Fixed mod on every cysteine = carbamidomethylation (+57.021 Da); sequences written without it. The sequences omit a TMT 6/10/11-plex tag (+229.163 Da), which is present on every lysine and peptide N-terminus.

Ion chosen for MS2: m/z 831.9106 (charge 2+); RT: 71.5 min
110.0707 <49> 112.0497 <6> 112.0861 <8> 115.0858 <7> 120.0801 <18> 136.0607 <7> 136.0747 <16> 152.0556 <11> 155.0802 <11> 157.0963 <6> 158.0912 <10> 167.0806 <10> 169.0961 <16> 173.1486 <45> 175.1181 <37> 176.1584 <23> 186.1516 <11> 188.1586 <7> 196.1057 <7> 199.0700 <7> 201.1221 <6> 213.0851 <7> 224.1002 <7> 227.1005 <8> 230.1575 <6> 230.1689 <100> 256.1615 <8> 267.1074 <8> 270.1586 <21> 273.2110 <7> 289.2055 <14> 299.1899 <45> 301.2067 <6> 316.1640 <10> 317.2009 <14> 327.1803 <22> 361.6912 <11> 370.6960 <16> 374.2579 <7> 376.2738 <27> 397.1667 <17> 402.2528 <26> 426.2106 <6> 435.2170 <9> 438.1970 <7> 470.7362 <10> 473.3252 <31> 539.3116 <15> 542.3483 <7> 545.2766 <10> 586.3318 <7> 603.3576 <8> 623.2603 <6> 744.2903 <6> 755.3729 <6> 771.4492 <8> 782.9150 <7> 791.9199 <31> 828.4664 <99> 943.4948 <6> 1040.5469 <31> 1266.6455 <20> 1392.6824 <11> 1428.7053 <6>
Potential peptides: {"S[Phospho]PEPDGPAPAFLR": "firm, 99%"}
Mods: phosphorylation on S1; Formula: C69[13C]4H113N17[15N]O24P; Monoisotopic mass: 1661.8017 Da; Mass error: +3.0 ppm; Share of listed intensity explained: 38%; Bond coverage: 7 of 12; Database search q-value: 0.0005; Protein match: Centrosomal protein of 170 kDa protein B (CEP170B, Q9Y4F5); Precursor neutral mass: 1661.807 Da; Order taken from the database: P2-E3, P7-A8, P9-L12
Peak identities:
m/z 112.0861: imm R-NH3
m/z 120.0801: imm F
m/z 158.0912: y1-NH3
m/z 175.1181: y1
m/z 230.1689: cleaved tag
m/z 316.1640: int. PAF
m/z 397.1667: b1
m/z 438.1970: int. PDGPA
m/z 586.3318: y5-NH3
m/z 603.3576: y5
m/z 623.2603: b3
m/z 771.4492: y7
m/z 782.9150: parent-H3PO4++
m/z 828.4664: y8
m/z 943.4948: y9
m/z 1040.5469: y10
m/z 1266.6455: y12

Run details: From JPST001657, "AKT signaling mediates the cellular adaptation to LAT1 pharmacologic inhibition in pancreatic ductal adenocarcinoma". The sample was prepared from Homo sapiens. Proteins were subjected to digestion with trypsin. The measurements were made on Q Exactive.